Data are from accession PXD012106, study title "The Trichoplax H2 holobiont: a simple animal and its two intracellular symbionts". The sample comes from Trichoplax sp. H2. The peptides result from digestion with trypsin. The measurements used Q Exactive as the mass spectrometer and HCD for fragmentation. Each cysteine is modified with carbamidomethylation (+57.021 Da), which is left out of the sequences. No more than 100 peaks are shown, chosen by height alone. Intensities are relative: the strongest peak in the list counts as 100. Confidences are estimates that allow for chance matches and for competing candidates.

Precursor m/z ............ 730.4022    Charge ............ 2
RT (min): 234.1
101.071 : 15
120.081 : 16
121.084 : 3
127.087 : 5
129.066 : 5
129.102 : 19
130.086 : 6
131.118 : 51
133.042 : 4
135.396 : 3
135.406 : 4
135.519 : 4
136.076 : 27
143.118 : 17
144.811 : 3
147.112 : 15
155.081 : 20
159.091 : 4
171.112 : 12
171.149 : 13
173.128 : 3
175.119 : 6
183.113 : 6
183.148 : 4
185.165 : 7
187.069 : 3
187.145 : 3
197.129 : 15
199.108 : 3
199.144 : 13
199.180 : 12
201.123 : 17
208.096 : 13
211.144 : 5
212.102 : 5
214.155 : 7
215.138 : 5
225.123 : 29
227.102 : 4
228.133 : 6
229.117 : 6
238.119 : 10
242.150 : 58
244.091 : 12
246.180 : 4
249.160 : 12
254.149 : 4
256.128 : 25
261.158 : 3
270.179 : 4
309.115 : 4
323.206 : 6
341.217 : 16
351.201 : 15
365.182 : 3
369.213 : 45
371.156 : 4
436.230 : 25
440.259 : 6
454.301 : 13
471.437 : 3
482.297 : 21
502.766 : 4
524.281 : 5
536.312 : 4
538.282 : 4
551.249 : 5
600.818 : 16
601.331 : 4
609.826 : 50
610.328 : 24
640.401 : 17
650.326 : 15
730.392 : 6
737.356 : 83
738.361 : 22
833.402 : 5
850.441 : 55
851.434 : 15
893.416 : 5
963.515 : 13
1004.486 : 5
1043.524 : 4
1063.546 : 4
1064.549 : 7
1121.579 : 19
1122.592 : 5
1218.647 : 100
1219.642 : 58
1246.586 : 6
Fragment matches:
ion	m/z
y1 +R	175.119
y3 +NF	436.230
y5 +VD	650.326
y6 +S	737.356
y7 +I	850.441
y11	1218.647
y11++	609.826
b2 +LQ	242.150
y9-NH3++	524.281
y11-H2O++	600.818
b2-NH3	225.123
a2	214.155
PG-CO internal	127.087
PG internal	155.081
IS-CO internal	173.128
IS-H2O internal	183.113
TL-CO internal	187.145
TL-H2O internal	197.129
IS internal	201.123
TL internal	215.138
PGT-H2O internal	238.119
PGT internal	256.128
PGTL internal	369.213
PGTLI internal	482.297
imm Q	101.071
imm F	120.081
imm F isotope	121.084
y11++ isotope	610.328
y6 isotope	738.361
y11 isotope	1219.642
Leading candidate: LQPGTLISVDNFR (99%)
Formula: C65H106N18O20 | Intensity explained: 60% | Bonds covered: 6 of 12 | Neutral mass: 1458.790 Da | Order taken from the database: L1-Q2, P3-L6, V9-D10, N11-F12